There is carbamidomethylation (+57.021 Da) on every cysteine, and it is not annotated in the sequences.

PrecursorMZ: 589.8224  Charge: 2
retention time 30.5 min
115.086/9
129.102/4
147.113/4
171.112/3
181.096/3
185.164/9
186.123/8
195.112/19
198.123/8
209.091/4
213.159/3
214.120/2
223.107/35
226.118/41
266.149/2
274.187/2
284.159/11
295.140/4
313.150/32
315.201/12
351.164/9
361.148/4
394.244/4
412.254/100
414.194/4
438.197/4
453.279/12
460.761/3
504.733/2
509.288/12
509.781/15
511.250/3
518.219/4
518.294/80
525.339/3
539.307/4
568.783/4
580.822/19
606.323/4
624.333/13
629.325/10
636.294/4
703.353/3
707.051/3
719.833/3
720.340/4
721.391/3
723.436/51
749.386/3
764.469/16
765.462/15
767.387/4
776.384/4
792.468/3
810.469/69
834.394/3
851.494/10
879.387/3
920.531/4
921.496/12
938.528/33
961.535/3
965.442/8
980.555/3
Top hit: (ac)-TPQSPTLPPAK
Assignment confidence: 0.99
Could also be: n/a
Modifications: acetylation on the N-terminus; Formula: C53H87N13O17; Intensity explained: 76%; Cleavages seen: 8 of 10; Taxon: Homo sapiens; Neutral mass: 1177.630 Da
Peak assignments:
m/z 129.102: y(1)-H2O
m/z 147.113: y(1)
m/z 195.112: int(PP)
m/z 198.123: int(PQ-CO)
m/z 223.107: b(2)-H2O
m/z 226.118: int(PQ)
m/z 266.149: int(PPA)
m/z 295.140: int(PQS-H2O)
m/z 313.150: int(PQS)
m/z 315.201: y(3)
m/z 351.164: b(3)-H2O
m/z 394.244: y(4)-H2O
m/z 412.254: y(4)
m/z 414.194: int(QSPT)
m/z 438.197: b(4)-H2O
m/z 460.761: y(9)-H2O^2+
m/z 509.288: y(10)-H2O^2+
m/z 509.781: y(10)-NH3^2+
m/z 511.250: int(PQSPT)
m/z 518.294: y(10)^2+
m/z 525.339: y(5)
m/z 580.822: precursor-H2O^2+
m/z 624.333: int(PQSPTL)
m/z 636.294: b(6)-H2O
m/z 723.436: y(7)
m/z 749.386: b(7)-H2O
m/z 767.387: b(7)
m/z 810.469: y(8)
m/z 921.496: y(9)-NH3
m/z 938.528: y(9)

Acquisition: Taxonomy: Homo sapiens. The proteins had been digested by trypsin. The peptide ions were fragmented by HCD.